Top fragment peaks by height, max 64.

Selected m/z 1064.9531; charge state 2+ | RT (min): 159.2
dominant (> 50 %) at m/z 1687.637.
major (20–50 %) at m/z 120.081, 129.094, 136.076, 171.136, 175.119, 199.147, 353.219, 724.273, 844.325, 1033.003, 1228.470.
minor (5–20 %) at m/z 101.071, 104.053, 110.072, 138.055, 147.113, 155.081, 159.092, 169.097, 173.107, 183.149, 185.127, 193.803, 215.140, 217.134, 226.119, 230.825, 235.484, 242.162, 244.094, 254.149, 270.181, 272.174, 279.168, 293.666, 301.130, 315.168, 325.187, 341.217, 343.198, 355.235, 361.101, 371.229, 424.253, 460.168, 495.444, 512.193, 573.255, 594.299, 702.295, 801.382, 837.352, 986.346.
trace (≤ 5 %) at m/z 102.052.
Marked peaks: 175.119 [y1 +R], 512.193 [y4 +C(+45.99)TS], 724.273 [y6 +PD], 837.352 [y7 +I], 986.346 [y8 +C(+45.99)], 1228.470 [y10 +IE], 1687.637 [y15], 844.325 [y15²⁺], 199.147 [b2 +VV], 270.181 [b3 +A], 371.229 [b4 +T], 353.219 [b4-H2O], 424.253 [b5-H2O], 155.081 [PG internal], 169.097 [AP internal], 226.119 [APG internal], 343.198 [VATA internal], 361.101 [PGC(+45.99)G internal], 460.168 [PGC(+45.99)GV internal]
Candidate: VVATAPGC(+45.99)GVIEC(+45.99)IPDC(+45.99)TSR (confidence 0.99)
Chemical formula: C85H145N23O28S6 | Calculated mass: 2127.8954 Da | Cleavages seen: 10 of 19 | Organism: Gallus gallus | Residues whose order the peaks leave open: P6-V10, I11-E12, P15-D16, C17-S19

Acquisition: The specimen is from Gallus gallus. Recorded for this sample: strain: specific-pathogen-free White Leghorn; material: spleen; time: 4 days post-infection. Digestion enzyme: trypsin. For these measurements the instrument was Q Exactive.